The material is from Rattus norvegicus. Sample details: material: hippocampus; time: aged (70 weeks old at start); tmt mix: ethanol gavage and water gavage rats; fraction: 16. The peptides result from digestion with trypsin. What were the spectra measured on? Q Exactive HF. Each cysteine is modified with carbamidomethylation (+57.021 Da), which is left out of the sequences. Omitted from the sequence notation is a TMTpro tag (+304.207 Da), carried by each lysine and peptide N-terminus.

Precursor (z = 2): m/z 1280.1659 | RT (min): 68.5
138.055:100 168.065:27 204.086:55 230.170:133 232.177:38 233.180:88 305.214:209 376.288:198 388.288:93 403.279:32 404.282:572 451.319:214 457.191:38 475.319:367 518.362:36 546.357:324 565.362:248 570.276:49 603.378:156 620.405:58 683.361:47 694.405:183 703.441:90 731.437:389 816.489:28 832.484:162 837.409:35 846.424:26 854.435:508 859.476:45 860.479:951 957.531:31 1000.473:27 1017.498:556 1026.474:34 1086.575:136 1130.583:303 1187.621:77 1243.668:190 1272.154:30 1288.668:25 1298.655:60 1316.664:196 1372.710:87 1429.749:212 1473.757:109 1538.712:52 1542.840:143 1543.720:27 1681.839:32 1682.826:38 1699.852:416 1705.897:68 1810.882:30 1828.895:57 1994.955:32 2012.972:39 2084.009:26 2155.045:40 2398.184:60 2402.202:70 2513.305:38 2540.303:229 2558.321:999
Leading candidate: VAAGQEPETELLYCENK
Certainty: 0.99
Also possible: none found
Formula: C99[13C]14H181N23[15N]4O37S | Precursor error: -0.4 ppm | Cleavages seen: 16 of 16 | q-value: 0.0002 | Residues whose order the peaks leave open: none
Peak annotations:
  305.214 cleaved tag
  376.288 a1
  404.282 b1
  451.319 y1
  457.191 int EPET
  475.319 b2
  518.362 a3
  546.357 b3
  565.362 y2
  570.276 int PETEL
  603.378 b4
  683.361 int PETELL
  694.405 y3
  703.441 a5
  731.437 b5
  832.484 a6
  837.409 y4-NH3
  854.435 y4
  860.479 b6
  957.531 b7
  1000.473 y5-NH3
  1017.498 y5
  1086.575 b8
  1130.583 y6
  1187.621 b9
  1243.668 y7
  1288.668 a10
  1298.655 b10-H2O
  1316.664 b10
  1372.710 y8
  1429.749 b11
  1473.757 y9
  1542.840 b12
  1681.839 y11-H2O
  1682.826 y11-NH3
  1699.852 y11
  1705.897 b13
  1810.882 y12-H2O
  1828.895 y12
  1994.955 b15